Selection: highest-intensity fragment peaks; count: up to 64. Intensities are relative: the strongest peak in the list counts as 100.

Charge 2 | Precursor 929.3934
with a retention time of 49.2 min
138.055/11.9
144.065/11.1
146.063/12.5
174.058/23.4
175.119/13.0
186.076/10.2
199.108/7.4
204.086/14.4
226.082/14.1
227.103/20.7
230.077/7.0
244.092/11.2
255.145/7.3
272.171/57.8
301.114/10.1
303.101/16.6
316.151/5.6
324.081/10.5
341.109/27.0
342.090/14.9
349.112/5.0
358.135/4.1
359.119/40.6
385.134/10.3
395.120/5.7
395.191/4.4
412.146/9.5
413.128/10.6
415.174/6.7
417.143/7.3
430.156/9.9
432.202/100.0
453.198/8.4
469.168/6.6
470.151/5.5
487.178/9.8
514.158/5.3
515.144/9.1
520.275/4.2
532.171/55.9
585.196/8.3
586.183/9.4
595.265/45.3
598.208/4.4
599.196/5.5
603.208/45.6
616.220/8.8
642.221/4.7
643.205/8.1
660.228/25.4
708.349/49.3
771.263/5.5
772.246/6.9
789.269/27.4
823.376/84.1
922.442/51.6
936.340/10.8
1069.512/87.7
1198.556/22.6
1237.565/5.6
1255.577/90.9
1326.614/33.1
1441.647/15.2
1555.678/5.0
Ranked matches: {"[Acetyl]-MENDAGEFVDLYC[Carbamidomethyl]PR": "99%"}
Modifications: acetylation on the N-terminus and carbamidomethylation on C13
Chemical formula: C79H116N20O28S2
Theoretical neutral mass: 1856.7709 Da
Precursor mass error: +0.7 ppm
Neutral mass: 1856.772 Da
Order taken from the database: none
Assignments: 432.202 [y3]; 1255.577 [y10]; 1069.512 [y8]; 823.376 [y6]; 272.171 [y2]; 532.171 [b4]; 922.442 [y7]; 708.349 [y5]; 603.208 [b5]; 595.265 [y4]; 359.119 [int. END]; 1326.614 [y11]; 789.269 [b7]; 341.109 [int. END-H2O]; 660.228 [b6]; 174.058 [b1]; 1198.556 [y9]; 303.101 [b2]; 1441.647 [y12]; 226.082 [int. EN-H2O]; 175.119 [y1]; 146.063 [a1]; 244.092 [int. EN]; 936.340 [b8]; 301.114 [int. NDA]; 430.156 [int. ENDA]; 586.183 [b5-NH3]; 515.144 [b4-NH3]; 585.196 [b5-H2O]; 643.205 [b6-NH3]; 255.145 [y2-NH3]; 417.143 [b3]; 230.077 [int. ND]; 772.246 [b7-NH3]; 415.174 [y3-NH3]; 1237.565 [y10-H2O]; 771.263 [b7-H2O]; 514.158 [b4-H2O]; 1555.678 [y13]; 642.221 [b6-H2O]; 358.135 [int. NDAG]

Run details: Sample conditions: material: salivary glands (mature females); extract: soluble protein, trypsin digest. Protease for the digest: trypsin. Source instrument: Q Exactive Plus.